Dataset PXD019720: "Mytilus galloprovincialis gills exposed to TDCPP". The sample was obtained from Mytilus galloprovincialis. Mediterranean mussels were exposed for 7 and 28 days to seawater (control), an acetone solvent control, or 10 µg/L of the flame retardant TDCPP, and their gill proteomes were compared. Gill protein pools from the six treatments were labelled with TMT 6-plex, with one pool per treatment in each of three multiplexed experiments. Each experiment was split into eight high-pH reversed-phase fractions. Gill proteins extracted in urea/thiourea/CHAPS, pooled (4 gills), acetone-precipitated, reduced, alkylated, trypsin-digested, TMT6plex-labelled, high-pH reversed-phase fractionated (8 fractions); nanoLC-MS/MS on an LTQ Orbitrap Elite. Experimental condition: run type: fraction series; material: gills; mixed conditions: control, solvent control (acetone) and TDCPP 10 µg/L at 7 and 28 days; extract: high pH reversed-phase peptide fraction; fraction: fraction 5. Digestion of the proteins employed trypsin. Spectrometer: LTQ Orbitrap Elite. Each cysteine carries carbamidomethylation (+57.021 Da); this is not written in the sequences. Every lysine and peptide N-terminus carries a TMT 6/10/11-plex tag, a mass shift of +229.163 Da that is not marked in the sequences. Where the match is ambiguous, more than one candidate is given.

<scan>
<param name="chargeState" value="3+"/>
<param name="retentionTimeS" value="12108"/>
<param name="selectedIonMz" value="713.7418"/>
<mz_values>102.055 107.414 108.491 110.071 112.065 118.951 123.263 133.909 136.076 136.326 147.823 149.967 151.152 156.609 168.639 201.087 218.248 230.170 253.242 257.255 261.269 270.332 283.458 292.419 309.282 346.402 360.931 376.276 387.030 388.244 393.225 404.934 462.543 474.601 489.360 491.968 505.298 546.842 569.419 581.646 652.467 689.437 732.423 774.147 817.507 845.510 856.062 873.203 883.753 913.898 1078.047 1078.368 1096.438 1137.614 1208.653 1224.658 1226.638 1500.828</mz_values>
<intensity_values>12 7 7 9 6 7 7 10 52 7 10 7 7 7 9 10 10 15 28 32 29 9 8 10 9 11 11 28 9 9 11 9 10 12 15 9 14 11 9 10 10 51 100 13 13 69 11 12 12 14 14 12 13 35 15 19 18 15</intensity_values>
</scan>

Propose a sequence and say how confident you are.
FQINIYEAEIAELK, probability 99%

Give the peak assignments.
b4 732.42
b5 845.51
Imm-Y 136.08
y4 689.44
b7 1137.61
y1 376.28
intact tag 230.17
b8 1208.65
y2 489.36
b2 505.30
Imm-E 102.06

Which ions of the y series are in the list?
y1, y2 and y4.

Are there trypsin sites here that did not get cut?
Count: 0.

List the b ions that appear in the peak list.
b2, b4, b5, b7 and b8.